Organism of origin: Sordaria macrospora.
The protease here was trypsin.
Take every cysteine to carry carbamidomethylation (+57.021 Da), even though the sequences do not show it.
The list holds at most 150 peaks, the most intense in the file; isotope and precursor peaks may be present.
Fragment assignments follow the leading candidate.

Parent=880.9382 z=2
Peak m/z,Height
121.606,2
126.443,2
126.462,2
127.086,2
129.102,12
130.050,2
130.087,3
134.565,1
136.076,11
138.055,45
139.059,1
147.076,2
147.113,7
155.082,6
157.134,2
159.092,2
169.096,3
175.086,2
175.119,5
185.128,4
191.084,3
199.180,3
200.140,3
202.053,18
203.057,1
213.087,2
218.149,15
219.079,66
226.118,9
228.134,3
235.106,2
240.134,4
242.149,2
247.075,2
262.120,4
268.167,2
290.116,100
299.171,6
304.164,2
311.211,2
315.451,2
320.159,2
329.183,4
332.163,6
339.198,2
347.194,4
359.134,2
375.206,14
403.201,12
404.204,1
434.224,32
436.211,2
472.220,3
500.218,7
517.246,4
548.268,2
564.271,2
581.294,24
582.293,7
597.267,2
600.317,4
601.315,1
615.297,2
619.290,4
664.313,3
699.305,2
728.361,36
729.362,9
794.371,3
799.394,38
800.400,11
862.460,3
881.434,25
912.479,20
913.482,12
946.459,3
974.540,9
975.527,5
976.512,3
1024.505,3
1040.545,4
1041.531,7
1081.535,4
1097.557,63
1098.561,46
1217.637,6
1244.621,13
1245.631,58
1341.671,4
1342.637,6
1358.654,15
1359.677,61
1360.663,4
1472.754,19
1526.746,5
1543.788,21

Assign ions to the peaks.
- 147.113: y1 +K
- 218.149: y2 +A
- 347.194: y3 +E
- 434.224: y4 +S
- 581.294: y5 +F
- 728.361: y6 +F
- 799.394: y7 +A
- 912.479: y8 +L
- 1040.545: y9 +Q
- 1097.557: y10 +G
- 1244.621: y11 +F
- 1358.654: y12 +N
- 219.079: b2 +AM(ox)
- 290.116: b3 +A
- 403.201: b4 +L
- 517.246: b5 +N
- 664.313: b6 +F
- 129.102: y1-H2O
- 130.087: y1-NH3
- 200.140: y2-H2O
- 329.183: y3-H2O
- 564.271: y5-NH3
- 1341.671: y12-NH3
- 155.082: b2-CH4SO
- 226.118: b3-CH4SO
- 500.218: b5-NH3
- 600.317: b6-CH4SO
- 191.084: a2
- 262.120: a3
- 375.206: a4
- 157.134: int AL-CO
- 185.128: int AL
- 228.134: int LN
- 235.106: int FS
- 242.149: int QL
- 299.171: int ALN
- 332.163: int M(ox)AL
- 404.204: b4 isotope
- 582.293: y5 isotope
- 601.315: b6-CH4SO isotope
- 729.362: y6 isotope
- 800.400: y7 isotope
- 913.482: y8 isotope
- 1098.561: y10 isotope

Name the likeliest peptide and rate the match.
* AM(ox)ALNFGQLAFFSEAK: 99%

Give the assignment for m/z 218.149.
m/z 218.149 is y2: the last 2 residues (AK), charge 1+.

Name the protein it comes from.
Mitochondrial 2-oxoglutarate/malate carrier protein (SMACR_12602, A0A8S8ZQB5), residues 215 to 230.

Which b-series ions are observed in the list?
b2, b3, b4, b5 and b6.

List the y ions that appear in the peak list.
y1, y2, y3, y4, y5, y6, y7, y8, y9, y10, y11 and y12.